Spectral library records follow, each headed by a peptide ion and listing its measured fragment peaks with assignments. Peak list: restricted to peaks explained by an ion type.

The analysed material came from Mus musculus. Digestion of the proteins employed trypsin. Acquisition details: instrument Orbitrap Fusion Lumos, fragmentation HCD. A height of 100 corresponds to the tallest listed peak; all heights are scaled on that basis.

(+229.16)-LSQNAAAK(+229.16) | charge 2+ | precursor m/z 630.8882
1) 216.098 3 <int(SQ)>
2) 230.170 100 <intact tag>
3) 315.260 24 <a1>
4) 343.254 29 <b1>
5) 376.276 49 <y1>
6) 402.291 6 <a2>
7) 412.275 3 <b2-H2O>
8) 430.286 19 <b2>
9) 447.313 23 <y2>
10) 518.350 23 <y3>
11) 530.350 9 <a3>
12) 558.344 15 <b3>
13) 589.387 15 <y4>
14) 621.883 5 <prec-H2O++>
15) 622.374 25 <prec-NH3++>
16) 644.392 3 <a4>
17) 672.387 23 <b4>
18) 703.430 27 <y5>
19) 715.428 9 <a5>
20) 743.425 24 <b5>
21) 786.467 6 <a6>
22) 814.461 33 <b6>
23) 831.488 10 <y6>
24) 857.505 5 <a7>
25) 885.498 18 <b7>
26) 900.509 4 <y7-H2O>
27) 901.489 3 <y7-NH3>
28) 918.519 58 <y7>
ID confidence: 99%

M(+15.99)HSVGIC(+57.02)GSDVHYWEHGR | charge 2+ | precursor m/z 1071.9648
1) 175.119 12 <y1>
2) 221.103 96 <b2-CH4SO>
3) 225.098 11 <int(HS)>
4) 232.140 13 <y2>
5) 244.129 7 <int(SVG)>
6) 257.107 8 <a2>
7) 267.091 7 <b2-H2O>
8) 285.102 77 <b2>
9) 301.130 7 <int(HY)>
10) 308.135 34 <b3-CH4SO>
11) 352.173 11 <y3-NH3>
12) 354.123 13 <b3-H2O>
13) 369.200 49 <y3>
14) 372.134 28 <b3>
15) 420.119 10 <int(C(+57.02)GSD)>
16) 453.191 12 <b4-H2O>
17) 464.226 13 <b5-CH4SO>
18) 498.242 17 <y4>
19) 528.224 10 <b5>
20) 616.251 9 <int(HYWE)>
21) 667.295 7 <y5-NH3>
22) 684.321 41 <y5>
23) 830.358 13 <y6-NH3>
24) 847.385 48 <y6>
25) 967.417 12 <y7-NH3>
26) 984.445 51 <y7>
27) 996.422 7 <b10-CH4SO>
28) 1066.485 10 <y8-NH3>
29) 1083.512 100 <y8>
30) 1181.512 7 <y9-NH3>
31) 1198.538 17 <y9>
32) 1232.547 7 <b12-CH4SO>
33) 1285.572 13 <y10>
34) 1325.566 6 <y11-NH3>
35) 1342.592 48 <y11>
36) 1484.613 7 <y12-H2O>
37) 1485.597 13 <y12-NH3>
38) 1502.623 74 <y12>
39) 1615.705 19 <y13>
40) 1655.701 9 <y14-NH3>
41) 1672.728 76 <y14>
42) 1771.796 26 <y15>
43) 1858.828 35 <y16>
ID confidence: 98%

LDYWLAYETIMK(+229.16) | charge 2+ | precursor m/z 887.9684
1) 136.076 82 <Imm-Y>
2) 159.092 56 <Imm-W>
3) 185.129 4 <int(LA)>
4) 201.124 6 <a2>
5) 207.113 5 <int(AY-CO)>
6) 229.118 23 <b2>
7) 230.170 46 <intact tag>
8) 235.108 6 <int(AY)>
9) 251.103 5 <int(DY-CO)>
10) 272.176 18 <int(WL-CO)>
11) 279.098 6 <int(DY)>
12) 293.113 7 <int(YE)>
13) 300.171 15 <int(WL)>
14) 322.155 20 <int(YW-CO)>
15) 348.192 4 <int(LAY)>
16) 350.151 30 <int(YW)>
17) 364.151 4 <int(AYE)>
18) 371.209 7 <int(WLA)>
19) 376.151 6 <int(YET-H2O)>
20) 376.276 70 <y1>
21) 392.182 26 <b3>
22) 394.161 6 <int(YET)>
23) 463.235 7 <int(YWL)>
24) 465.177 22 <int(DYW)>
25) 507.317 100 <y2>
26) 534.272 4 <int(YWLA)>
27) 550.267 10 <a4>
28) 578.262 23 <b4>
29) 620.401 41 <y3>
30) 691.346 8 <b5>
31) 703.438 3 <y4-H2O>
32) 721.449 64 <y4>
33) 762.382 5 <b6>
34) 832.481 12 <y5-H2O>
35) 850.491 52 <y5>
36) 995.546 5 <y6-H2O>
37) 1013.554 68 <y6>
38) 1066.580 6 <y7-H2O>
39) 1084.592 66 <y7>
40) 1179.667 4 <y8-H2O>
41) 1197.675 22 <y8>
ID confidence: 99%